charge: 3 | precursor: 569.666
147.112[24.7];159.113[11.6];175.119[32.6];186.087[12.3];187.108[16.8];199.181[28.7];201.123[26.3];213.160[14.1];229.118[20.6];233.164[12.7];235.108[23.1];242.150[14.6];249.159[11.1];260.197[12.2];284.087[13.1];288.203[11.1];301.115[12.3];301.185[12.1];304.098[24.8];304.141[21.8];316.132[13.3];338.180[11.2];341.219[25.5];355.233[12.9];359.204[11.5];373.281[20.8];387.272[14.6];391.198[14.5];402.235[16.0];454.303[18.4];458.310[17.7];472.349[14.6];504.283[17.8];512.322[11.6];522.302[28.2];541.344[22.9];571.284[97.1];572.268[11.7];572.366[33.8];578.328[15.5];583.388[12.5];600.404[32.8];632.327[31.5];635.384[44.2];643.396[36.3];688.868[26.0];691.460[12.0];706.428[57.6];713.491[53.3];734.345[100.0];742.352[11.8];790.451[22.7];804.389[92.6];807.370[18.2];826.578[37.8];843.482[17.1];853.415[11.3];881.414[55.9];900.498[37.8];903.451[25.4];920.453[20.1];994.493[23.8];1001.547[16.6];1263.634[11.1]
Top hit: RTTPDYFLLQVLLK
Probability: 99%
PTMs: none; Monoisotopic mass: 1705.9767 Da; Bond coverage: 10 of 13; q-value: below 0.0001; Protein: SUMO-activating enzyme subunit 1 (SAE1, A2VE14); Protein positions: 235-248; Species: Bos taurus; Observed mass: 1705.976 Da; Residues whose order the peaks leave open: R1-T3, P4-D5
Explained peaks: 147.112 y1 | 260.197 y2 | 341.219 internal LQV | 355.233 internal LLQ | 359.204 b3 | 373.281 y3 | 454.303 internal LLQV | 472.349 y4 | 571.284 b5 | 600.404 y5 | 713.491 y6 | 734.345 b6 | 826.578 y7 | 853.415 a7 | 881.414 b7 | 994.493 b8

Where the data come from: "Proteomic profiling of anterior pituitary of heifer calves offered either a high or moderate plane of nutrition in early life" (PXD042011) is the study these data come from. The origin of the sample is Bos taurus. The sample: material: anterior pituitary; treatment: high plane of nutrition; time: 21 weeks of age. The protease here was trypsin. MS/MS on Q Exactive HF, fragmentation by HCD.